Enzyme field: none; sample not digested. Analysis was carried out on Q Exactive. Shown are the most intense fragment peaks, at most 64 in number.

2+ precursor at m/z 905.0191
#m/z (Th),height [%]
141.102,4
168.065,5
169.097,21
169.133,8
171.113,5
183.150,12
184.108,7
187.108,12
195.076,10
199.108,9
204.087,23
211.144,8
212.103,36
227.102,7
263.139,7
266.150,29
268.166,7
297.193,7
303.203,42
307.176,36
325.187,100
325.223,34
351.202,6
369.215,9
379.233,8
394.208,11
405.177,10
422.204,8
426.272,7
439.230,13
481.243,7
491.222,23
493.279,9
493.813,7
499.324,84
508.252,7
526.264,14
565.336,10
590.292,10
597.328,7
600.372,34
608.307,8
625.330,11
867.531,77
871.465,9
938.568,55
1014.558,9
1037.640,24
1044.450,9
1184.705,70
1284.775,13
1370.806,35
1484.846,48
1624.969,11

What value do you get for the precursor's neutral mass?
First m/z − 1.00728, then × 2: 1808.024 Da.

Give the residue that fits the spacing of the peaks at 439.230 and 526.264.
Delta = 87.034; match: serine (S) (residue mass 87.032).

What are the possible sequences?
* NPLNSVFVAPAVTPVKGV (confidence 0.99)

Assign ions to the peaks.
141.102 [internal AP-CO], 169.097 [internal AP], 171.113 [internal VA], 183.150 [internal PL-CO], 184.108 [a2], 187.108 [internal SV], 195.076 [b2-NH3], 199.108 [internal TP], 211.144 [internal PL], 212.103 [b2], 268.166 [internal VAP], 297.193 [a3], 303.203 [y3], 307.176 [b3-H2O], 325.187 [b3], 325.223 [internal PVK], 369.215 [internal PAVT], 422.204 [b4-NH3], 426.272 [internal TPVK], 439.230 [b4], 499.324 [y5], 508.252 [b5-H2O], 526.264 [b5], 565.336 [internal PAVTPV], 600.372 [y6], 608.307 [b6-NH3], 625.330 [b6], 867.531 [y9], 871.465 [b8], 938.568 [y10], 1037.640 [y11], 1184.705 [y12], 1370.806 [y14], 1484.846 [y15]

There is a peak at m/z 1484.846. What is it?
You are looking at y15 at m/z 1484.846, which corresponds to the last 15 residues (NSVFVAPAVTPVKGV), charge 1+.

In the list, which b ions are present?
b2, b3, b4, b5, b6 and b8.

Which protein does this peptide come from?
Cyclic GMP-AMP phosphodiesterase SMPDL3A (Smpdl3a, P70158, Mus musculus), residues 305 to 322.

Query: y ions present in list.
y3, y5, y6, y9, y10, y11, y12, y14 and y15.